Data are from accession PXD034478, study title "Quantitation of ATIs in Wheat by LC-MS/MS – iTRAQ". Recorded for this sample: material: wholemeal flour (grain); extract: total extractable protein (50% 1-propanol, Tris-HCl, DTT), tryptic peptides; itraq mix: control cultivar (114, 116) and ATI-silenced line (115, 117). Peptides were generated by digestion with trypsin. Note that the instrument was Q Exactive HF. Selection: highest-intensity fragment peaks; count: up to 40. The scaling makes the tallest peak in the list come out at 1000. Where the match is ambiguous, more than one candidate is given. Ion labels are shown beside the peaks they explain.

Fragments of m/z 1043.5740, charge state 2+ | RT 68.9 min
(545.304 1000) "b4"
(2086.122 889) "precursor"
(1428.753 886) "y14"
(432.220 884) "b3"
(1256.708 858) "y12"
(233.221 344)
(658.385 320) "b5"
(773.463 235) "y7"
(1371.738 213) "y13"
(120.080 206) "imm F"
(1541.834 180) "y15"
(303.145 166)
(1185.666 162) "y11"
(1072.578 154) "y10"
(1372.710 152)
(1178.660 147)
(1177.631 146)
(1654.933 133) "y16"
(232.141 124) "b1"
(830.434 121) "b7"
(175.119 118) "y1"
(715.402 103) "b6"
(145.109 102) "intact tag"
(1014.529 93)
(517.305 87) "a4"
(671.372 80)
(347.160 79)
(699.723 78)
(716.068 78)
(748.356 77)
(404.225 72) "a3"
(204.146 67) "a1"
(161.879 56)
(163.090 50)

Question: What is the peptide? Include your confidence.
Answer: (itraq4)-SAELIGN(deam)AIANNPAFVALR
Probability: 0.99

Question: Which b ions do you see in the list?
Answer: b1, b3, b4, b5, b6 and b7.

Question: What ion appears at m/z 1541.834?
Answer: The m/z 1541.834 peak is y15, meaning the last 15 residues (IGNAIANNPAFVALR), charge 1+.

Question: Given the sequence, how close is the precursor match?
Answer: By calculation the m/z is 1043.5743, which means an error of -0.3 ppm.

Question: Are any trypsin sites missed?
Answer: No.